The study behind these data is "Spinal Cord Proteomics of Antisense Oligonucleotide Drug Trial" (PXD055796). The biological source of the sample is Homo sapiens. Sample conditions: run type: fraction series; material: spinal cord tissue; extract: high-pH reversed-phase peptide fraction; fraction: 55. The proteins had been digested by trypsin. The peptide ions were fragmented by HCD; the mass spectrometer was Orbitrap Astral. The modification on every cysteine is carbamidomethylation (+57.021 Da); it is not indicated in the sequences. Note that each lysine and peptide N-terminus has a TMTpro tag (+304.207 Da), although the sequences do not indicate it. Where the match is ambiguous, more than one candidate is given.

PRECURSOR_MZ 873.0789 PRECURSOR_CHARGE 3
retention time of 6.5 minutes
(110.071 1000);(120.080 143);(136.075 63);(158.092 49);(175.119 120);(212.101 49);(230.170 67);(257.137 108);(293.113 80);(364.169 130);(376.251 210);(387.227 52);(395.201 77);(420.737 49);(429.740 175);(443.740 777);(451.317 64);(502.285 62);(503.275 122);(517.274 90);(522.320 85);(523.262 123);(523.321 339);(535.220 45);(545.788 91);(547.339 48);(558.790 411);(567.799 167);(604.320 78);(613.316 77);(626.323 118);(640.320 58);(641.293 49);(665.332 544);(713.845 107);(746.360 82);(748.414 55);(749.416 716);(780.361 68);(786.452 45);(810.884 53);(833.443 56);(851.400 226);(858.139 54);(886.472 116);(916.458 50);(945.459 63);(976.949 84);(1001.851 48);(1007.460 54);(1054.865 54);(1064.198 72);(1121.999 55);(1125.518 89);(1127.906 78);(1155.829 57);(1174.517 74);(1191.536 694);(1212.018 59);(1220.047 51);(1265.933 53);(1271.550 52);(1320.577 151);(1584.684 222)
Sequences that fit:
#1 AFPEHFTYEPNEADAAQGYR (almost certain, 99%)
PTMs: only the fixed ones
Calculated monoisotopic mass: 2616.2206 Da
Precursor mass error: -2.2 ppm
Bonds covered: 14 of 19
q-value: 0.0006
From protein: Glycogen [starch] synthase, muscle (GYS1, P13807)
Position in protein: 616-635
Observed mass: 2616.215 Da
Residues the ladder does not order: P3-E4, P10-E12, G18-Y19
Explained peaks: H immonium 110.071; F immonium 120.080; Y immonium 136.075; y1-NH3 158.092; y1 175.119; int(PN) 212.101; int(YE) 293.113; b1 376.251; y3 395.201; b5++ 443.740; b6++ 517.274; y4 523.262; b2 523.321; b7-H2O++ 558.790; b7++ 567.799; b8-H2O++ 640.320; y6 665.332; b9++ 713.845; b4 749.416; y7 780.361; b11-NH3++ 810.884; y8 851.400; b5 886.472; b14++ 976.949; y11-NH3 1174.517; y11 1191.536; y12 1320.577; y14 1584.684